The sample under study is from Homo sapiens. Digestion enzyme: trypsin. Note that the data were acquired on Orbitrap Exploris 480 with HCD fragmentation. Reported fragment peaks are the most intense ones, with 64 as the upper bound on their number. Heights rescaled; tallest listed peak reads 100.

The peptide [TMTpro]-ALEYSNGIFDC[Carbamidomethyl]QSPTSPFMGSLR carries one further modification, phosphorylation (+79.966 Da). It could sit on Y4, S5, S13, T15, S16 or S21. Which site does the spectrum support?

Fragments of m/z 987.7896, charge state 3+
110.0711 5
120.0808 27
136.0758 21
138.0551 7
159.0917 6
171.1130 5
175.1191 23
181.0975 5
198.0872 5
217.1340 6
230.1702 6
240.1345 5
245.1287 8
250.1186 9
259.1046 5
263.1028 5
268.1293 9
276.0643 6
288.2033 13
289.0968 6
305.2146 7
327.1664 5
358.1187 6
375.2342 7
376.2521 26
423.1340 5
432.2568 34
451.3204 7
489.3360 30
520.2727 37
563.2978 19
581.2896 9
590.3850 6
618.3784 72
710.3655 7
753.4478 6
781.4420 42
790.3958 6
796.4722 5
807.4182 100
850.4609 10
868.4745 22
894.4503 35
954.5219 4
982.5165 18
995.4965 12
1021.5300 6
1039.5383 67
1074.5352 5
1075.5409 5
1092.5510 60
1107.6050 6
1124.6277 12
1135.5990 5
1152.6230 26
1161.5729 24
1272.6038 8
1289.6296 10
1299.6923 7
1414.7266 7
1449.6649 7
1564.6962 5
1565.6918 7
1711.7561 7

S13 is the modified position, so the peptide reads [TMTpro]-ALEYSNGIFDC[Carbamidomethyl]QS[Phospho]PTSPFMGSLR. The fragment evidence, y9 at 995.4965 and y10 at 1092.5510, agrees with S13 but not with T15. Looking at y8 at 894.4503, y9 at 995.4965 and y10 at 1092.5510, the match is with S13, not with S16. The site that agrees with b5 at 868.4745, b7 at 1039.5383 and b8 at 1152.6230 is S13 and not S5.

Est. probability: 99%
Explained peaks:
mz,ion
120.0808,Imm-F
136.0758,Imm-Y
171.1130,GI internal
175.1191,y1
217.1340,PF-CO internal
245.1287,PF internal
259.1046,SNG internal
263.1028,FD internal
276.0643,DC[Carbamidomethyl] internal
288.2033,y2
289.0968,C[Carbamidomethyl]Q internal
305.2146,cleaved tag
375.2342,y3
376.2521,b1
423.1340,FDC[Carbamidomethyl] internal
432.2568,y4
489.3360,b2
563.2978,y5
581.2896,y11-H3PO4^2
590.3850,a3
618.3784,b3
710.3655,y6
753.4478,a4
781.4420,b4
790.3958,y7-NH3
807.4182,y7
850.4609,b5-H2O
868.4745,b5
894.4503,y8
954.5219,a6
982.5165,b6
995.4965,y9
1021.5300,b7-H2O
1039.5383,b7
1074.5352,y10-H2O
1075.5409,y10-H2O M+1
1092.5510,y10
1124.6277,a8
1135.5990,b8-NH3
1152.6230,b8
1161.5729,y11-H3PO4
1289.6296,y12-H3PO4
1299.6923,b9
1414.7266,b10
1449.6649,y13-H3PO4
1564.6962,y14-H3PO4
1565.6918,y14-H3PO4 M+1
1711.7561,y15-H3PO4